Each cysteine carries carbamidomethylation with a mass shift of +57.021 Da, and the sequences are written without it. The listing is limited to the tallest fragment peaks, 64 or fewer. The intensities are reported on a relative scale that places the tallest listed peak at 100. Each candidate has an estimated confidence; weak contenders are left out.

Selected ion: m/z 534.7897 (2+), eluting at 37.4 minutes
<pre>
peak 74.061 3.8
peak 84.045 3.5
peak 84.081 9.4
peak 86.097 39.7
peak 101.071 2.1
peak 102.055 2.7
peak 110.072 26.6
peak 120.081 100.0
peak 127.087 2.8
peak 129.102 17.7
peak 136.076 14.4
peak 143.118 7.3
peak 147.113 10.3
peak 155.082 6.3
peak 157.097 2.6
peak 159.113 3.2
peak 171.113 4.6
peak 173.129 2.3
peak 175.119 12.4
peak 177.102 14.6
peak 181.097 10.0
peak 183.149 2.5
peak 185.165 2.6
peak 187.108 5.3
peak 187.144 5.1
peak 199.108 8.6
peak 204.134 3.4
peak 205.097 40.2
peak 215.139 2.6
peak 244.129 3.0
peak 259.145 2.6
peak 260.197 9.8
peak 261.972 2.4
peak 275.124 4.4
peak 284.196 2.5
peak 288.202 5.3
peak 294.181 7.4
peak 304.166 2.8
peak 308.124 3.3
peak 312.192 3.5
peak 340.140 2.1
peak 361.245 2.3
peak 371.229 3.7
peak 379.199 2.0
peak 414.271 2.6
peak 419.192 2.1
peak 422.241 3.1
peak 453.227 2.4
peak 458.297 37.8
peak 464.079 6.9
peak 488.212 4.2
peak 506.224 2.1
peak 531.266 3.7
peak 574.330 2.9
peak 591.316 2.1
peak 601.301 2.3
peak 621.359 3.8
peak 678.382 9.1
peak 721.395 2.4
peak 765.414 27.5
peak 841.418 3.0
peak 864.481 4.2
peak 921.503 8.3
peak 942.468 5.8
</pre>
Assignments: y1+ +K at 147.113 | y2+ +I at 260.197 | y3+ +T at 361.245 | y4+ +P at 458.297 | y5+ +Y at 621.359 | y6+ +G at 678.382 | y7+ +S at 765.414 | y8+ +V at 864.481 | y9+ +G at 921.503 | b2+ +FG at 205.097 | b3+ +V at 304.166 | y1-H2O+ at 129.102 | a2+ at 177.102 | int(GV) at 157.097 | int(VS-CO) at 159.113 | int(PT-CO) at 171.113 | int(PT-H2O) at 181.097 | int(VS) at 187.108 | int(TI-CO) at 187.144 | int(PT) at 199.108 | int(TI) at 215.139 | int(GVS) at 244.129 | int(PTI-H2O) at 294.181 | int(SGY) at 308.124 | int(PTI) at 312.192 | int(GYPT) at 419.192 | imm. T at 74.061 | imm. K-NH3 at 84.081 | imm. L/I at 86.097 | imm. F at 120.081 | imm. Y at 136.076
Plausible peptides:
  FGVSGYPTIK, probability 0.99
PTMs: none; Matched intensity: 74%; Backbone bonds with an ion: 9 of 9; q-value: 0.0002; Measured neutral mass: 1067.565 Da

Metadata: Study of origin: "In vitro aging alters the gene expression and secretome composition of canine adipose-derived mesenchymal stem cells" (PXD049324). Sample: Canis lupus familiaris. Sample details: strain: adipose-derived mesenchymal stem cells; material: secretome (conditioned culture medium); health: healthy donor; medium: serum-free DMEM low glucose, 48 h; extract: TCA/deoxycholate protein precipitation, trypsin digest. The peptides result from digestion with trypsin. Instrument used: Q Exactive Plus.